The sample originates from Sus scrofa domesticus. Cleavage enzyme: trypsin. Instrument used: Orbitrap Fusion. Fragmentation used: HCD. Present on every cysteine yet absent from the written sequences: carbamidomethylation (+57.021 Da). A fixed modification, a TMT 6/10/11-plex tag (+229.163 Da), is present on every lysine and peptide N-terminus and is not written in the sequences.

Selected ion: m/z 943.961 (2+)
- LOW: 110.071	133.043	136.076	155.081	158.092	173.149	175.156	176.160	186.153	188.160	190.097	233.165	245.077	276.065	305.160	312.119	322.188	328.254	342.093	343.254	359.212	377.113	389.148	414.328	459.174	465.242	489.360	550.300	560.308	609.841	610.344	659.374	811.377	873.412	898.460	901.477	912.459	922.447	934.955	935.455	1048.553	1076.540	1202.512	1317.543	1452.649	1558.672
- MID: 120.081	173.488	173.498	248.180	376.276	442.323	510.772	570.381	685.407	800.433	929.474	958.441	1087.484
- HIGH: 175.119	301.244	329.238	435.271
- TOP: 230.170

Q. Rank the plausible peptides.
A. VLQDDEFTCDLFR
Confidence in the match: 0.99

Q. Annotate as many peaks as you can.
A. 120.08 Imm-F, 133.04 Imm-C(cam), 158.09 y1-NH3, 175.12 y1, 230.17 whole tag, 245.08 int(DE), 276.07 int(CD), 301.24 a1, 305.16 y2-NH3, 322.19 y2, 329.24 b1, 377.11 int(TCD), 389.15 int(CDL), 414.33 a2, 435.27 y3, 442.32 b2, 550.30 y4, 570.38 b3, 685.41 b4, 800.43 b5, 811.38 y6, 901.48 a6, 912.46 b6-NH3, 929.47 b6, 934.96 prec-H2O²⁺, 935.46 prec-NH3²⁺, 958.44 y7, 1048.55 a7, 1076.54 b7, 1087.48 y8, 1202.51 y9, 1317.54 y10, 1452.65 b10, 1558.67 y12

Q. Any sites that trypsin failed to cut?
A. None.

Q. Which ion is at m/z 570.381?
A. That's b3 at m/z 570.381, in other words the first 3 residues (VLQ), charge 1+.

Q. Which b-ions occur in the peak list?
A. b1, b2, b3, b4, b5, b6, b7 and b10.